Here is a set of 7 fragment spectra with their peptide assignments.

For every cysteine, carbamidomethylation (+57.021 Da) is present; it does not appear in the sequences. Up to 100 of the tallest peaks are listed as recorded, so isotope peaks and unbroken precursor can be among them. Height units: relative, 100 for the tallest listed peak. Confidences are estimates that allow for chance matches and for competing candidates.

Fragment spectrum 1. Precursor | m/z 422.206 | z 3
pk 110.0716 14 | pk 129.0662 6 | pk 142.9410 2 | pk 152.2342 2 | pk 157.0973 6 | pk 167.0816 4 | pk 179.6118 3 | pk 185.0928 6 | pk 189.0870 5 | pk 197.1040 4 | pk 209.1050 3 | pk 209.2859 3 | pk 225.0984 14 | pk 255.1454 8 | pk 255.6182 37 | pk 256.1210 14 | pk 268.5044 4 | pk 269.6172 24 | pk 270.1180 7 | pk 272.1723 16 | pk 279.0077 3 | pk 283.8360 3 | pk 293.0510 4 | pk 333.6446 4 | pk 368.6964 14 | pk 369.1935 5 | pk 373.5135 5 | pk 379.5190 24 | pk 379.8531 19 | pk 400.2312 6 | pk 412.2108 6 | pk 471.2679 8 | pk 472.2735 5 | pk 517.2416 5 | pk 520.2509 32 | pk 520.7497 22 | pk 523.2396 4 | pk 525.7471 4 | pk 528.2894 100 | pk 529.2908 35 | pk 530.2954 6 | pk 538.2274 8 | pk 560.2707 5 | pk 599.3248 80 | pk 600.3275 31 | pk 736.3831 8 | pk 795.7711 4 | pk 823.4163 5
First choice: GAPSESHAGAQPR (99%)
Explained intensity: 77%
Precursor neutral mass: 1263.596 Da
Peaks accounted for: 272.1723 (y2), 400.2312 (y3), 471.2679 (y4), 528.2894 (y5), 599.3248 (y6), 736.3831 (y7), 368.6964 (y7^2), 823.4163 (y8), 412.2108 (y8^2), 520.2509 (y10^2), 379.5190 (y11^3), 129.0662 (b2), 333.6446 (b7^2), 255.1454 (y2-17), 157.0973 (int(PS-28)), 167.0816 (int(PS-18)), 185.0928 (int(PS)), 197.1040 (int(SH-28)), 209.1050 (int(HA)), 225.0984 (int(SH)), 538.2274 (int(PSESH)), 110.0716 (immonium H), 379.8531 (y11^3 M+1), 520.7497 (y10^2 M+1), 529.2908 (y5 M+1), 530.2954 (y5 M+2), 600.3275 (y6 M+1)

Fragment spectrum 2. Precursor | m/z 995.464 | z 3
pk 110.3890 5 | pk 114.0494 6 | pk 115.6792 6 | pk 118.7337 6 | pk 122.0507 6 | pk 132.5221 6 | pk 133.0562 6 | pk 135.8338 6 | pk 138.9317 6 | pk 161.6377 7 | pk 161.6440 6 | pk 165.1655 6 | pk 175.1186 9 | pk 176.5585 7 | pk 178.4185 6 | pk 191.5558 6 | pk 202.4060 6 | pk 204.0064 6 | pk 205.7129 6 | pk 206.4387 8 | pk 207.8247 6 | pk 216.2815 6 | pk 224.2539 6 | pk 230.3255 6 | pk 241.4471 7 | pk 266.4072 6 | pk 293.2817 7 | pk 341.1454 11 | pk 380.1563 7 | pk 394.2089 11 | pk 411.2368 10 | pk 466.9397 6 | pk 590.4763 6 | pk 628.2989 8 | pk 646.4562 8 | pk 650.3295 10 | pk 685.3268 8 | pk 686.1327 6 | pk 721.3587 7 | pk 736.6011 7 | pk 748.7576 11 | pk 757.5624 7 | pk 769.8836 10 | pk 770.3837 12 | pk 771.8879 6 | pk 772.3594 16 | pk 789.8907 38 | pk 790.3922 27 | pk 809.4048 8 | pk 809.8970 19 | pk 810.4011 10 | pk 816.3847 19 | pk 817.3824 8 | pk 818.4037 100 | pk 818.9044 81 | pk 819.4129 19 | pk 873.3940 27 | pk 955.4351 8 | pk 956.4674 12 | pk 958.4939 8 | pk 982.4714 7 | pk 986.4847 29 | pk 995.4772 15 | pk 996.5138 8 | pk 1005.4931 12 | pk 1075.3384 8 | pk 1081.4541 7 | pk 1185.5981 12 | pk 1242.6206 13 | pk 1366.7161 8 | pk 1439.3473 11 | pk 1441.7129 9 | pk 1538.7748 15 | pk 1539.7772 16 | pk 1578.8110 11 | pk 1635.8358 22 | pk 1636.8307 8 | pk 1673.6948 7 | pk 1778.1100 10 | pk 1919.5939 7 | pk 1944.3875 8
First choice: SGASGPENFQVGSMPPAQQQITSGQMHRG (90%)
Explained intensity: 51%
Precursor neutral mass: 2983.370 Da
Peaks accounted for: 628.2989 (y5), 685.3268 (y6), 772.3594 (y7), 873.3940 (y8), 986.4847 (y9), 1242.6206 (y11), 1441.7129 (y13), 721.3587 (y13^2), 1538.7748 (y14), 769.8836 (y14^2), 1635.8358 (y15), 818.4037 (y15^2), 1005.4931 (y19^2), 809.4048 (y15-18^2), 809.8970 (y15-17^2), 995.4772 (parent^3), 341.1454 (int(PEN)), 394.2089 (int(PPAQ)), 650.3295 (int(PPAQQQ)), 770.3837 (y14^2 M+1), 810.4011 (y15-17^2 M+1), 818.9044 (y15^2 M+1), 819.4129 (y15^2 M+2), 1539.7772 (y14 M+1), 1636.8307 (y15 M+1)

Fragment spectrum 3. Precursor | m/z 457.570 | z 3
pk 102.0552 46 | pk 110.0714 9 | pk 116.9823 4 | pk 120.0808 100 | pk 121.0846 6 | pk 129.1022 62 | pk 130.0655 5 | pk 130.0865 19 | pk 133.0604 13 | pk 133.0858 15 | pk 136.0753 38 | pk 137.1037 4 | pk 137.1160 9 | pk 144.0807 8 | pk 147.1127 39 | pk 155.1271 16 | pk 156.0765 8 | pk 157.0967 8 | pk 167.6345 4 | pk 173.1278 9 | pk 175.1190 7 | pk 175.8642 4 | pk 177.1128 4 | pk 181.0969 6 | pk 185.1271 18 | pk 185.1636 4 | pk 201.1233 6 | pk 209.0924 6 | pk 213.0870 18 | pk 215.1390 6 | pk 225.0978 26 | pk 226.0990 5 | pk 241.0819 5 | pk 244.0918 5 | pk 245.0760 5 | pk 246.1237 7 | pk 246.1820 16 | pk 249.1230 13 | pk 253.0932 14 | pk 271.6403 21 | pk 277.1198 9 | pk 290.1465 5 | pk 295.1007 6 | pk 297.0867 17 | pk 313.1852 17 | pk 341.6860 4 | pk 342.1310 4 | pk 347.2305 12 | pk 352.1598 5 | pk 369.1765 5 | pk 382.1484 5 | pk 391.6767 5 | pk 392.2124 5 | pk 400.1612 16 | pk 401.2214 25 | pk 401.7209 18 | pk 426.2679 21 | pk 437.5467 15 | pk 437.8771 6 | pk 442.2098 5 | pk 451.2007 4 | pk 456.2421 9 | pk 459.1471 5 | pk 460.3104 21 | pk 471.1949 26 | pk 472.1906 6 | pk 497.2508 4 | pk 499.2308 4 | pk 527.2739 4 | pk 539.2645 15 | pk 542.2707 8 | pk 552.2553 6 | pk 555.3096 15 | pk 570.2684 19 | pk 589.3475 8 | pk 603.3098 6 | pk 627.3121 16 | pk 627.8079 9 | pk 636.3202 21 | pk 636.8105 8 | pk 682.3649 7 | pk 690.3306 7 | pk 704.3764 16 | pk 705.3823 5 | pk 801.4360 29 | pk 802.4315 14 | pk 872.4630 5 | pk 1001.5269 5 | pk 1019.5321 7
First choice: VN[Deamidated]HFAPDELTVK (99%)
Explained intensity: 53%
Precursor neutral mass: 1369.688 Da
Peaks accounted for: 147.1127 (y1), 246.1820 (y2), 347.2305 (y3), 460.3104 (y4), 589.3475 (y5), 704.3764 (y6), 801.4360 (y7), 401.2214 (y7^2), 872.4630 (y8), 1019.5321 (y9), 636.3202 (y11^2), 352.1598 (b3), 499.2308 (b4), 570.2684 (b5), 391.6767 (b7^2), 129.1022 (y1-18), 130.0865 (y1-17), 392.2124 (y7-18^2), 1001.5269 (y9-18), 627.3121 (y11-18^2), 552.2553 (b5-18), 277.1198 (b5-17^2), 542.2707 (a5), 342.1310 (int(PDE)), 400.1612 (int(N[Deamidated]HF)), 471.1949 (int(N[Deamidated]HFA)), 102.0552 (immonium E), 110.0714 (immonium H), 120.0808 (immonium F), 121.0846 (immonium F M+1), 401.7209 (y7^2 M+1), 627.8079 (y11-18^2 M+1), 705.3823 (y6 M+1)

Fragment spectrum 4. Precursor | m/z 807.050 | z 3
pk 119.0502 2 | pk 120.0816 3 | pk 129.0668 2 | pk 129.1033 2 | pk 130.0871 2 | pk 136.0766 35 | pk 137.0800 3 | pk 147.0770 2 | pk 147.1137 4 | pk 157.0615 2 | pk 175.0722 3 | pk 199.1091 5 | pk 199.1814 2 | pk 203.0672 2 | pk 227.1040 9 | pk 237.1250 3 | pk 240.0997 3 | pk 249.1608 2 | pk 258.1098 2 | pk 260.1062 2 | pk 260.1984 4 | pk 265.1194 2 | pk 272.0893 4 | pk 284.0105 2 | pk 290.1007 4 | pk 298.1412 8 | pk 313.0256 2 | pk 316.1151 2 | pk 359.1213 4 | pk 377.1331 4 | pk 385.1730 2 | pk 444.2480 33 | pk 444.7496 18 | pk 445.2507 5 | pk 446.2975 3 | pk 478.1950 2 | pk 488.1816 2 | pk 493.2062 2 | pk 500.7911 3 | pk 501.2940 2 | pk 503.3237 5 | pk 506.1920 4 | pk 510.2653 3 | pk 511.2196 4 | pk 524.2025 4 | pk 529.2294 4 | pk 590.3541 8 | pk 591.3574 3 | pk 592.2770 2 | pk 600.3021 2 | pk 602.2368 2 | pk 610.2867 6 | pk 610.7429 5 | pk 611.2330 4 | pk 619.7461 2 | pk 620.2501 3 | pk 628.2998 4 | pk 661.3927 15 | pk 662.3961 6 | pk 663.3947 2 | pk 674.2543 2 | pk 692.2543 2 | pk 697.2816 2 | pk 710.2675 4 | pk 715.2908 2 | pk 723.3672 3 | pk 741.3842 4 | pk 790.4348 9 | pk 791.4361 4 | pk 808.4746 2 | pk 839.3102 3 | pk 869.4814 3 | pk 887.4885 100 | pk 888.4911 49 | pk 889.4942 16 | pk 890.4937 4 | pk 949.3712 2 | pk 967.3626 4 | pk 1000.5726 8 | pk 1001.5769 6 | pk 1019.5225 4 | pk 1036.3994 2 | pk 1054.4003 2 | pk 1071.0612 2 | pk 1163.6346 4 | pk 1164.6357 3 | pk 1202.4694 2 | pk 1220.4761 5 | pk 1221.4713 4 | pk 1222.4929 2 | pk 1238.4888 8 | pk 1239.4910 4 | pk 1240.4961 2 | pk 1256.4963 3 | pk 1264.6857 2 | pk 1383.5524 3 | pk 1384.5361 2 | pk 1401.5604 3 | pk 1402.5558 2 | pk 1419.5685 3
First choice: SSDSFGEEQSTTYLPEASGSVLK (99%)
Explained intensity: 83%
Precursor neutral mass: 2418.128 Da
Peaks accounted for: 147.1137 (y1), 260.1984 (y2), 446.2975 (y4), 503.3237 (y5), 590.3541 (y6), 661.3927 (y7), 790.4348 (y8), 887.4885 (y9), 444.2480 (y9^2), 1000.5726 (y10), 500.7911 (y10^2), 1163.6346 (y11), 1264.6857 (y12), 175.0722 (b2), 290.1007 (b3), 377.1331 (b4), 524.2025 (b5), 710.2675 (b7), 839.3102 (b8), 967.3626 (b9), 1054.4003 (b10), 1256.4963 (b12), 1419.5685 (b13), 129.1033 (y1-18), 130.0871 (y1-17), 869.4814 (y9-18), 157.0615 (b2-18), 272.0893 (b3-18), 359.1213 (b4-18), 506.1920 (b5-18), 692.2543 (b7-18), 1036.3994 (b10-18), 1238.4888 (b12-18), 1401.5604 (b13-18), 147.0770 (a2), 199.1091 (int(PE-28)), 203.0672 (int(SD)), 227.1040 (int(PE)), 237.1250 (int(TY-28)), 240.0997 (int(EQ-18)), 258.1098 (int(EQ)), 265.1194 (int(TY)), 298.1412 (int(PEA)), 316.1151 (int(GEE)), 385.1730 (int(PEAS)), 529.2294 (int(PEASGS)), 120.0816 (immonium F), 136.0766 (immonium Y), 137.0800 (immonium Y M+1), 444.7496 (y9^2 M+1), 445.2507 (y9^2 M+2), 501.2940 (y10^2 M+1), 591.3574 (y6 M+1), 662.3961 (y7 M+1), 663.3947 (y7 M+2), 791.4361 (y8 M+1), 888.4911 (y9 M+1), 889.4942 (y9 M+2), 890.4937 (y9 M+3), 1001.5769 (y10 M+1), 1164.6357 (y11 M+1), 1239.4910 (b12-18 M+1), 1240.4961 (b12-18 M+2), 1402.5558 (b13-18 M+1)

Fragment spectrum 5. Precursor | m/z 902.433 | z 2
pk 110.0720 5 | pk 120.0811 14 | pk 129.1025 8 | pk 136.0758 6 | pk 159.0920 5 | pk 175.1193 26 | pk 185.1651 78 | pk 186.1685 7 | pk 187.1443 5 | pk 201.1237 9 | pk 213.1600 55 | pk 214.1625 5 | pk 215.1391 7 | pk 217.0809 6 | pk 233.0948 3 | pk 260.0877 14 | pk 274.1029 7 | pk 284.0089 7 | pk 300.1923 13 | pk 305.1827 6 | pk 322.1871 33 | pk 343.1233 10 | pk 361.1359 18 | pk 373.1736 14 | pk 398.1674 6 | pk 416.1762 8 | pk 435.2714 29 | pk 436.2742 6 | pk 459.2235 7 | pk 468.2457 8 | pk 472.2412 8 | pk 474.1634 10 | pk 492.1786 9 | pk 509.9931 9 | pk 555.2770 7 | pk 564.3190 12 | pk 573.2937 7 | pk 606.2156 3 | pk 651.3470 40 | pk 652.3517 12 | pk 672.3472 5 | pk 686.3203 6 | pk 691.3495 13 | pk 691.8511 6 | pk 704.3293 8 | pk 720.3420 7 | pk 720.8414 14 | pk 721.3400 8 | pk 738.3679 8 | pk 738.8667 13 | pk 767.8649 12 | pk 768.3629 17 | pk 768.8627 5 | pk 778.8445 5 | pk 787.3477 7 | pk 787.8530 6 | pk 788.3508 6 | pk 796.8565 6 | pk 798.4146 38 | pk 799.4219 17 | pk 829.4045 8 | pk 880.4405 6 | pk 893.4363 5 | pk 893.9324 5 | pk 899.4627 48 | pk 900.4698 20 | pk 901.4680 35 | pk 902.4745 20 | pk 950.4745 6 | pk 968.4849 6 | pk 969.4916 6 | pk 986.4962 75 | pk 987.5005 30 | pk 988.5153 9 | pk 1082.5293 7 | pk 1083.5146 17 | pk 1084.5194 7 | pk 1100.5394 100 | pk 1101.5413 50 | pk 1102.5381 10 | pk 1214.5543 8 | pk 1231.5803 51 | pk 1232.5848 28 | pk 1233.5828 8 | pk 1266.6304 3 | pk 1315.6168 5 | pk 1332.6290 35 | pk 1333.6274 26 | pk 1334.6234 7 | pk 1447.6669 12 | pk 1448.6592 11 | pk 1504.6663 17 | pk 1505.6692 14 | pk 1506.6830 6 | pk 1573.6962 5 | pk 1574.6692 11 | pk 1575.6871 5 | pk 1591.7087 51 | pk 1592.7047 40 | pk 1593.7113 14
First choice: VLSGDTMNSTFSEIFR (99%)
Explained intensity: 79%
Precursor neutral mass: 1802.851 Da
Peaks accounted for: 175.1193 (y1), 322.1871 (y2), 435.2714 (y3), 564.3190 (y4), 651.3470 (y5), 798.4146 (y6), 899.4627 (y7), 986.4962 (y8), 1100.5394 (y9), 1231.5803 (y10), 1332.6290 (y11), 1447.6669 (y12), 1504.6663 (y13), 1591.7087 (y14), 213.1600 (b2), 300.1923 (b3), 472.2412 (b5), 573.2937 (b6), 704.3293 (b7), 968.4849 (y8-18), 1082.5293 (y9-18), 1083.5146 (y9-17), 1214.5543 (y10-17), 1573.6962 (y14-18), 1574.6692 (y14-17), 787.3477 (y14-18^2), 555.2770 (b6-18), 686.3203 (b7-18), 185.1651 (a2), 893.4363 (parent-18^2), 201.1237 (int(LS)), 217.0809 (int(DT)), 233.0948 (int(TM)), 260.0877 (int(SGD)), 274.1029 (int(GDT)), 361.1359 (int(SGDT)), 373.1736 (int(LSGD)), 120.0811 (immonium F), 186.1685 (a2 M+1), 214.1625 (b2 M+1), 436.2742 (y3 M+1), 652.3517 (y5 M+1), 787.8530 (y14-18^2 M+1), 788.3508 (y14-18^2 M+2), 799.4219 (y6 M+1), 893.9324 (parent-18^2 M+1), 900.4698 (y7 M+1), 969.4916 (y8-18 M+1), 987.5005 (y8 M+1), 1084.5194 (y9-17 M+1), 1101.5413 (y9 M+1), 1102.5381 (y9 M+2), 1232.5848 (y10 M+1), 1233.5828 (y10 M+2), 1333.6274 (y11 M+1), 1334.6234 (y11 M+2), 1448.6592 (y12 M+1), 1505.6692 (y13 M+1), 1506.6830 (y13 M+2), 1592.7047 (y14 M+1), 1593.7113 (y14 M+2)

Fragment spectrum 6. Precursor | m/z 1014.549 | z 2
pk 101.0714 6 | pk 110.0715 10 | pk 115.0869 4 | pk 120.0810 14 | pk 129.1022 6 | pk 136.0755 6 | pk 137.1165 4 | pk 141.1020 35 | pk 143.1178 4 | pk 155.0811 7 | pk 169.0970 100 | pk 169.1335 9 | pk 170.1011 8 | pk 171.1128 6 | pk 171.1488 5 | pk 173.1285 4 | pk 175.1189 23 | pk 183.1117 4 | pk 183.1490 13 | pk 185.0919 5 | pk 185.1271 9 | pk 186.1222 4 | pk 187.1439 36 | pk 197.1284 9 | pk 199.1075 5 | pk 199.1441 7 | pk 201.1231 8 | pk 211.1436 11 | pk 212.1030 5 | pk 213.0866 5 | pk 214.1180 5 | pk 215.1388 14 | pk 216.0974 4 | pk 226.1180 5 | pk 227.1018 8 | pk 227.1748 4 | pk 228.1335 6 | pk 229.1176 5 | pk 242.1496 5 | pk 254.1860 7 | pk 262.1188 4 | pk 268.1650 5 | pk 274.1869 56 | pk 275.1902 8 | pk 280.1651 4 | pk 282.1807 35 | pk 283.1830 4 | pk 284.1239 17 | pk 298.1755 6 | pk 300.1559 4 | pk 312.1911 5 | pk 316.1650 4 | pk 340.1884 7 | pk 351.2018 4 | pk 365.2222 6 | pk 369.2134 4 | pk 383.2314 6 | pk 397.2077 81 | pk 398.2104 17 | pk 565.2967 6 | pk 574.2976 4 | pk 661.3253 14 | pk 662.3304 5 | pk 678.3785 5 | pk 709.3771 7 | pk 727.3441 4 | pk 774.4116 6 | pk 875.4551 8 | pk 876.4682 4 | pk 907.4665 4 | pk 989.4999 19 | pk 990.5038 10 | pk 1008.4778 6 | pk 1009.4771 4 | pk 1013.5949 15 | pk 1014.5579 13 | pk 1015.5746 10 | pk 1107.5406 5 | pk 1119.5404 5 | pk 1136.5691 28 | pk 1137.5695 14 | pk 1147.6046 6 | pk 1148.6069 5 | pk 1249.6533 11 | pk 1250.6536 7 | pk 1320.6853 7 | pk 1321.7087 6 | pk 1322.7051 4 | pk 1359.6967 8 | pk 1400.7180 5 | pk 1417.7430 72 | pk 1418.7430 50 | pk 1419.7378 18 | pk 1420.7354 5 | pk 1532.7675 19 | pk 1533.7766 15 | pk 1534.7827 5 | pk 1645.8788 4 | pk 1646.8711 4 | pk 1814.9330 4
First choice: TIPAIDPALFNTISQGDVR (99%)
Explained intensity: 59%
Precursor neutral mass: 2027.083 Da
Peaks accounted for: 175.1189 (y1), 274.1869 (y2), 574.2976 (y5), 661.3253 (y6), 774.4116 (y7), 875.4551 (y8), 989.4999 (y9), 1136.5691 (y10), 1249.6533 (y11), 1320.6853 (y12), 1417.7430 (y13), 709.3771 (y13^2), 1532.7675 (y14), 907.4665 (y17^2), 215.1388 (b2), 312.1911 (b3), 383.2314 (b4), 1119.5404 (y10-17), 1400.7180 (y13-17), 197.1284 (b2-18), 365.2222 (b4-18), 187.1439 (a2), 282.1807 (int(IPA)), 284.1239 (int(DPA)), 300.1559 (int(AID)), 397.2077 (int(PAID)), 565.2967 (int(PAIDPA)), 101.0714 (immonium Q), 120.0810 (immonium F), 275.1902 (y2 M+1), 283.1830 (int(IPA) M+1), 398.2104 (int(PAID) M+1), 662.3304 (y6 M+1), 990.5038 (y9 M+1), 1137.5695 (y10 M+1), 1250.6536 (y11 M+1), 1418.7430 (y13 M+1), 1419.7378 (y13 M+2), 1420.7354 (y13 M+3), 1533.7766 (y14 M+1), 1534.7827 (y14 M+2)

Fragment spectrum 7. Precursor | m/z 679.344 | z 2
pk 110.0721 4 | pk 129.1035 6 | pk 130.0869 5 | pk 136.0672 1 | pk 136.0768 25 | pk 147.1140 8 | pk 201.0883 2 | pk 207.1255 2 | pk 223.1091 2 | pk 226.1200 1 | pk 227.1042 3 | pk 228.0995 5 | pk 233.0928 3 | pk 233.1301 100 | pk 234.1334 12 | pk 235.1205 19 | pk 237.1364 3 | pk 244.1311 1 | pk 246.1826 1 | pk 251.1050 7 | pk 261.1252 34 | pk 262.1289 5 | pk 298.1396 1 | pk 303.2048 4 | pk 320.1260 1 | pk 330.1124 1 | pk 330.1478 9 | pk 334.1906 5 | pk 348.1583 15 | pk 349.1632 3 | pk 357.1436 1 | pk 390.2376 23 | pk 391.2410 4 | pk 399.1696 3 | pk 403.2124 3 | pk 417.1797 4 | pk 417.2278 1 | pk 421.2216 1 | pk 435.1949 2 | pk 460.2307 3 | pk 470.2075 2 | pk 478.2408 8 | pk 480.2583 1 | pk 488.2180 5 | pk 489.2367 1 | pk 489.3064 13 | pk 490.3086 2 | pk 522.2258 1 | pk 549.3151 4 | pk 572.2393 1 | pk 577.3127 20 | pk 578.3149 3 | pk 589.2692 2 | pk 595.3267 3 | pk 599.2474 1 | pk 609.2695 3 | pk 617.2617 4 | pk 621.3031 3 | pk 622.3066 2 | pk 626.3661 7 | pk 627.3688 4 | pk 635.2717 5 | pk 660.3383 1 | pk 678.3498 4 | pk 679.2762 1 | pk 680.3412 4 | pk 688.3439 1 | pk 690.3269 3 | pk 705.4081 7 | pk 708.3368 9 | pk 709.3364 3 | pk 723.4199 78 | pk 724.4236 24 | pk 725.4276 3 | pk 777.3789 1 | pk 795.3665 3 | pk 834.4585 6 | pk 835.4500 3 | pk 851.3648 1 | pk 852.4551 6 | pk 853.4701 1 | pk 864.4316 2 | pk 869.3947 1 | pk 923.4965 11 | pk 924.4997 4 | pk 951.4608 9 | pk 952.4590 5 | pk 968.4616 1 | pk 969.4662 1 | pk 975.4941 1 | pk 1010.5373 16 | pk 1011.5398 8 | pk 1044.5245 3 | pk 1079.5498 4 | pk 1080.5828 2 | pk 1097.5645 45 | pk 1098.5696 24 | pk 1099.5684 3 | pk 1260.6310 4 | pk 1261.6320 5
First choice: PYSSAEPHVSGVK (99%)
Explained intensity: 85%
Precursor neutral mass: 1356.673 Da
Peaks accounted for: 147.1140 (y1), 246.1826 (y2), 303.2048 (y3), 390.2376 (y4), 489.3064 (y5), 626.3661 (y6), 723.4199 (y7), 923.4965 (y9), 1010.5373 (y10), 1097.5645 (y11), 1260.6310 (y12), 261.1252 (b2), 348.1583 (b3), 435.1949 (b4), 635.2717 (b6), 968.4616 (b9), 129.1035 (y1-18), 130.0869 (y1-17), 705.4081 (y7-18), 834.4585 (y8-18), 1079.5498 (y11-18), 330.1478 (b3-18), 417.1797 (b4-18), 488.2180 (b5-18), 617.2617 (b6-18), 233.1301 (a2), 201.0883 (int(AE)), 207.1255 (int(PH-28)), 223.1091 (int(YS-28)), 226.1200 (int(VSG-18)), 227.1042 (int(EP)), 233.0928 (int(YS-18)), 235.1205 (int(PH)), 237.1364 (int(HV)), 244.1311 (int(VSG)), 251.1050 (int(YS)), 298.1396 (int(AEP)), 334.1906 (int(PHV)), 421.2216 (int(PHVS)), 478.2408 (int(PHVSG)), 577.3127 (int(PHVSGV)), 110.0721 (immonium H), 136.0768 (immonium Y), 234.1334 (a2 M+1), 262.1289 (b2 M+1), 349.1632 (b3 M+1), 391.2410 (y4 M+1), 490.3086 (y5 M+1), 578.3149 (int(PHVSGV) M+1), 627.3688 (y6 M+1), 724.4236 (y7 M+1), 725.4276 (y7 M+2), 924.4997 (y9 M+1), 969.4662 (b9 M+1), 1011.5398 (y10 M+1), 1098.5696 (y11 M+1), 1099.5684 (y11 M+2), 1261.6320 (y12 M+1)

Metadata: The analysed material came from Homo sapiens. Fragmented using HCD.